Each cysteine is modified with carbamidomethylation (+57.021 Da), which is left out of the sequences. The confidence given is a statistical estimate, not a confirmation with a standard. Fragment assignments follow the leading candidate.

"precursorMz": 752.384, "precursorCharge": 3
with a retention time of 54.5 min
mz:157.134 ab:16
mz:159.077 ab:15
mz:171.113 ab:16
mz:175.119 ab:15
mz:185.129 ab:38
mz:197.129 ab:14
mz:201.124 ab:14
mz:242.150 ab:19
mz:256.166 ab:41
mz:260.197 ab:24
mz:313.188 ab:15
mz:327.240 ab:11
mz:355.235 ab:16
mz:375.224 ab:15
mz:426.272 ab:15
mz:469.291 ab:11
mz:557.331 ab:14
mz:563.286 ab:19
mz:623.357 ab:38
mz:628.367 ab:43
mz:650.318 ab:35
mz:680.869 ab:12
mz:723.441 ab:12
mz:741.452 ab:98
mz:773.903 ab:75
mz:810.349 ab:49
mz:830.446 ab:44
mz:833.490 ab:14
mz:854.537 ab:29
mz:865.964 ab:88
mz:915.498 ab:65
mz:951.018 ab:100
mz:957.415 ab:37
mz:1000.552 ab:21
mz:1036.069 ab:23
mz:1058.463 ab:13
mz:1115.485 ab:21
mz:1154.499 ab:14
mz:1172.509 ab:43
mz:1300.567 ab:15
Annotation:
mz,ion
157.134,internal-AI-CO
159.077,internal-TG
171.113,internal-VA
185.129,internal-AI
201.124,internal-TV
260.197,y2
375.224,y3
469.291,b9-H2O++
557.331,b5
563.286,y5
628.367,b6
650.318,y6
723.441,b7-H2O
741.452,b7
810.349,y7
854.537,b8
957.415,y8
1058.463,y9
1115.485,y10
1154.499,y11-H2O
1172.509,y11
1300.567,y13
Candidate: KDLTVAIITGAGGTFCSGMDLK (confident, 99%)
Mods: only the fixed ones
Matched intensity: 49%
Source protein: Enoyl-CoA hydratase (FRAAL3799, Q0RJ70)
Position in protein: 46-67
Organism: Frankia alni
Measured neutral mass: 2254.130 Da

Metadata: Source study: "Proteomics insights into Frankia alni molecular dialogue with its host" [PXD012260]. The origin of the sample is Frankia alni ACN14a. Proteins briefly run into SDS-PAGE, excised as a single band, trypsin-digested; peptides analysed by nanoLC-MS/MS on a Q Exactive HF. Recorded for this sample: strain: ACN14a. Digested with trypsin.